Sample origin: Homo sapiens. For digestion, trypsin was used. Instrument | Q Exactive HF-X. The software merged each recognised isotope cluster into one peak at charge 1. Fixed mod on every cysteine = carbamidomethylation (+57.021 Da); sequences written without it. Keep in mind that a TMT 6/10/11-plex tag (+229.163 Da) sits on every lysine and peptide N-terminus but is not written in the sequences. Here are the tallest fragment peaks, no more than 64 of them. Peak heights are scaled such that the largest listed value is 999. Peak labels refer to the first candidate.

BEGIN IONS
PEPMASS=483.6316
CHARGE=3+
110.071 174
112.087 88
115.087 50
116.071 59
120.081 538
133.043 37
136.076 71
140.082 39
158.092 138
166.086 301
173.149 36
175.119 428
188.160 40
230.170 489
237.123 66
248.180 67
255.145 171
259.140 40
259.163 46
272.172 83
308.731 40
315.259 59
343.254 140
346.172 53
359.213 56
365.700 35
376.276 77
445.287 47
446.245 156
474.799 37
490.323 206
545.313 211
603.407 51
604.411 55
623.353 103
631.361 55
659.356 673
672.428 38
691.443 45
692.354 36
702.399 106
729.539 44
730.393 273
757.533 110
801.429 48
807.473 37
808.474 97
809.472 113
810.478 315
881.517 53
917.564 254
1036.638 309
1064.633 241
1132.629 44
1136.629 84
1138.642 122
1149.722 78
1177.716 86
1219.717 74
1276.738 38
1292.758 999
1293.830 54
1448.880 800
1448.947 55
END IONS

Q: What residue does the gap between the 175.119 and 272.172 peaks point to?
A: The observed gap, 97.053, agrees with the residue mass of proline (P), 97.053.

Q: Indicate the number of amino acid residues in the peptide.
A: The peptide is 8 residues long.

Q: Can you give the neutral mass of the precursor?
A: It comes to 1447.873 Da, via (m/z − 1.00728) × 3.

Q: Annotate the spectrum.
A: y1 +R = 175.12; y2 +P = 272.17; y5 +CFI = 692.35; b3 +GKI = 757.53; b4 +C = 917.56; b5 +F = 1064.63; b6 +I = 1177.72; y1-NH3 = 158.09; y2-NH3 = 255.15; a3 = 729.54; a5 = 1036.64; a6 = 1149.72; parent = 1448.88; imm. R-NH3 = 112.09; imm. F = 120.08; imm. C(cam) = 133.04; cleaved tag = 230.17

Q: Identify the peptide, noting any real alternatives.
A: GKICFIPR
ID confidence: confident

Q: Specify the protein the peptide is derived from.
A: 5-formyltetrahydrofolate cyclo-ligase (MTHFS, P49914), residues 75 to 82.

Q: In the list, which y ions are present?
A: y1, y2 and y5.

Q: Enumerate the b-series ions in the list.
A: b3, b4, b5 and b6.